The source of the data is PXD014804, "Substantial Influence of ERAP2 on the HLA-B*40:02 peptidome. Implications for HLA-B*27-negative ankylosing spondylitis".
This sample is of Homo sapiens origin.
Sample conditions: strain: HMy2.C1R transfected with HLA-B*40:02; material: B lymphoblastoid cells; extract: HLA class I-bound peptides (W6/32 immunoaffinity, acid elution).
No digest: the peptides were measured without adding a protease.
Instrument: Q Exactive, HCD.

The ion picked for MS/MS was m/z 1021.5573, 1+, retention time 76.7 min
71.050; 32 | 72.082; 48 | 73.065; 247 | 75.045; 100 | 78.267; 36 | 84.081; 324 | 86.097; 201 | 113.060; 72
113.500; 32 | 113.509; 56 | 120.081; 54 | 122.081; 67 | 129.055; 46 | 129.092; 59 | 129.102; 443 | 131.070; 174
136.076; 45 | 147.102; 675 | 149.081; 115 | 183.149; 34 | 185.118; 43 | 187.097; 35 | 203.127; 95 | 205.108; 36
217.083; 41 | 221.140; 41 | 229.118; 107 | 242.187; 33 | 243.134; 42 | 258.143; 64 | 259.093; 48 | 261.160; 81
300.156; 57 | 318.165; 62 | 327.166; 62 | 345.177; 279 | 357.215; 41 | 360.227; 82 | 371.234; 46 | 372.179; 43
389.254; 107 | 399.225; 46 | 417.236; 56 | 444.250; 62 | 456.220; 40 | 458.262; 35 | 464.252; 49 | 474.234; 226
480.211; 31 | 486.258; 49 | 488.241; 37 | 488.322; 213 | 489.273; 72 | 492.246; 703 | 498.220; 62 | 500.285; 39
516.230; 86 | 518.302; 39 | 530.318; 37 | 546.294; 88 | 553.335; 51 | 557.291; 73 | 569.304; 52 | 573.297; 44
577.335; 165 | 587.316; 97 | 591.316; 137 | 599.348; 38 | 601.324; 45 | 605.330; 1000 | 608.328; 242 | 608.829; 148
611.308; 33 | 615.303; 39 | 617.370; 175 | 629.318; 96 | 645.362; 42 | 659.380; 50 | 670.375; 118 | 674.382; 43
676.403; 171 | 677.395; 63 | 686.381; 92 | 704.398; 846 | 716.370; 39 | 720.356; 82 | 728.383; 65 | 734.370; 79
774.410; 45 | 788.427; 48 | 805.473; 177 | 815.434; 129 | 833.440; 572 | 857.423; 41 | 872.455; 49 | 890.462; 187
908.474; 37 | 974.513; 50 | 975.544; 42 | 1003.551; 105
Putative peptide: SEKFIVEGL
How sure: 0.99
Chemical formula: C47H76N10O15
Intensity explained: 56%
Cleavages seen: 7 of 8
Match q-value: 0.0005
Neutral mass: 1020.550 Da
Order not shown by the fragments: S1-E2
Ions assigned:
mz,ion
72.082,imm V
84.081,imm K-17
86.097,imm L/I
120.081,imm F
217.083,b2
229.118,int(VE)
258.143,int(EK)
261.160,int(FI)
300.156,y3-18
318.165,y3
345.177,b3
360.227,int(FIV)
389.254,int(KFI)
399.225,y4-18
417.236,y4
464.252,a4
474.234,b4-18
488.322,int(KFIV)
489.273,int(FIVE)
492.246,b4
518.302,int(EKFI)
530.318,y5
577.335,a5
587.316,b5-18
605.330,b5
659.380,y6-18
676.403,a6
677.395,y6
686.381,b6-18
704.398,b6
805.473,y7
815.434,b7-18
833.440,b7
872.455,b8-18
890.462,b8
1003.551,prec-18